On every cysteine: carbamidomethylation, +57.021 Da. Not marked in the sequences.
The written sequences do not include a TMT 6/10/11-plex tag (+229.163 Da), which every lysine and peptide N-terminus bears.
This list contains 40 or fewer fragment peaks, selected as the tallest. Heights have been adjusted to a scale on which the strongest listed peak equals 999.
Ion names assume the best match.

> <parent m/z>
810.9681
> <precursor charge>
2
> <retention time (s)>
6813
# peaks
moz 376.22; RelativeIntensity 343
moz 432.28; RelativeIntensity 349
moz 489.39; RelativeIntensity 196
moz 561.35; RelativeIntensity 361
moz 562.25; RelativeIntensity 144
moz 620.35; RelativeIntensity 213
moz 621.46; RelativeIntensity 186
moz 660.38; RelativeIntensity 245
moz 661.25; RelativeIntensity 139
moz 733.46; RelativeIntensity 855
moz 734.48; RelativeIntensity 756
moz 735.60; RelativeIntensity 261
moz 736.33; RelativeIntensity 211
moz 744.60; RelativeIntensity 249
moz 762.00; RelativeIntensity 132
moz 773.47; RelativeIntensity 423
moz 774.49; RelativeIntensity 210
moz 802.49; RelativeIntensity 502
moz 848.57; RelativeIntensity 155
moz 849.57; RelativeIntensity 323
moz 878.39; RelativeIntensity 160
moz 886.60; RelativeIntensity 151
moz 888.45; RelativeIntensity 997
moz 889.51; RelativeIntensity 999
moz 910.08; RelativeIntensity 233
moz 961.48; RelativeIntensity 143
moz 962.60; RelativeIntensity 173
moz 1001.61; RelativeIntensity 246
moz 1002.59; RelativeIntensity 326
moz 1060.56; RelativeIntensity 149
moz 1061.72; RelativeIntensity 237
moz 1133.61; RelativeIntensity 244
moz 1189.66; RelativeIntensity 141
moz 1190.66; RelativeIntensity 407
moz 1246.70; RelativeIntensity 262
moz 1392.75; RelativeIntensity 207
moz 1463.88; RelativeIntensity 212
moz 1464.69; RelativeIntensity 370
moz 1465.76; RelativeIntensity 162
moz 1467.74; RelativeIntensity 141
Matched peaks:
376.22: y1 +K
489.39: y2 +I
620.35: y3 +M
733.46: y4 +L
848.57: y5 +D
1060.56: y7 +VI
1189.66: y8 +E
432.28: b2 +SD
561.35: b3 +E
660.38: b4 +V
773.47: b5 +I
888.45: b6 +D
1001.61: b7 +L
562.25: b3 M+1
661.25: b4 M+1
774.49: b5 M+1
Best match: SDEVIDLMIK
Conf.: 99%
Also possible: -
Mods: only the fixed ones
Monoisotopic mass: 1619.9210 Da
Mass error: +0.4 ppm
Cleavages seen: 8 of 9
Species: Homo sapiens
Neutral mass: 1619.922 Da
Stretches of unproven order: S1-D2

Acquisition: Material from Homo sapiens was analysed. Experimental condition: fraction: 2. The proteins were cleaved with trypsin. How were the spectra acquired? On Orbitrap Fusion Lumos, using CID. Fragment masses are of low resolution, good to about 0.5 m/z.